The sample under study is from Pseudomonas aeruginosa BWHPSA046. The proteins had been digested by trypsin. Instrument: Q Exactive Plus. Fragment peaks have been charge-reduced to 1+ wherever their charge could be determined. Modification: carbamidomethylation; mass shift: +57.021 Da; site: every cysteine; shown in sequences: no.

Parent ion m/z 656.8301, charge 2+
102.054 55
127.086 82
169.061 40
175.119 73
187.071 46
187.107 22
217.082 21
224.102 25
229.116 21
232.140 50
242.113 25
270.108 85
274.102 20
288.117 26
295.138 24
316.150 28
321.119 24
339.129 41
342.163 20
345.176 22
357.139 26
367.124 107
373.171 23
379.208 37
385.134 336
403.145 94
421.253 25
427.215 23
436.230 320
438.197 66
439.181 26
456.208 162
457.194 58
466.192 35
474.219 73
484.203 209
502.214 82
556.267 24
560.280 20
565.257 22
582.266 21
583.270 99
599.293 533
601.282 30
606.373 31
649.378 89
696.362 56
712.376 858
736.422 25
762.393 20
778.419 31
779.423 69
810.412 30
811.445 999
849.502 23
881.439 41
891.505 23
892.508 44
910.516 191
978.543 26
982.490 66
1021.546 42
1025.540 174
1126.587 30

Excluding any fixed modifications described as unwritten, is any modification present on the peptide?
The answer is no.

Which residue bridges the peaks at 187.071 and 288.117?
Gap: 101.046 | Match: threonine (T) | Residue mass: 101.048

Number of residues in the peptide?
Residue count: 12.

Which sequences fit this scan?
EGTDVVLYGFGR
Conf.: firm, 99%
Next best: none in contention

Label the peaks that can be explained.
175.12 y1, 232.14 y2, 379.21 y3, 436.23 y4, 599.29 y5, 712.38 y6, 811.45 y7, 910.52 y8, 1025.54 y9, 1126.59 y10, 187.07 b2, 288.12 b3, 403.15 b4, 502.21 b5, 601.28 b6, 582.27 y5-NH3, 169.06 b2-H2O, 270.11 b3-H2O, 385.13 b4-H2O, 484.20 b5-H2O, 583.27 b6-H2O, 696.36 b7-H2O, 102.05 a1, 474.22 a5, 217.08 internal TD, 274.10 internal GTD, 316.15 internal TDV, 373.17 internal GTDV

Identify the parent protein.
Glyceraldehyde-3-phosphate dehydrogenase-like protein (gap2, Q02PG5), residues 109 to 120.

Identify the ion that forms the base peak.
m/z 811.445 is due to y7, that is, the last 7 residues (VLYGFGR), charge 1+.

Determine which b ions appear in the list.
b2, b3, b4, b5 and b6.

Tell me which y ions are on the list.
y1, y2, y3, y4, y5, y6, y7, y8, y9 and y10.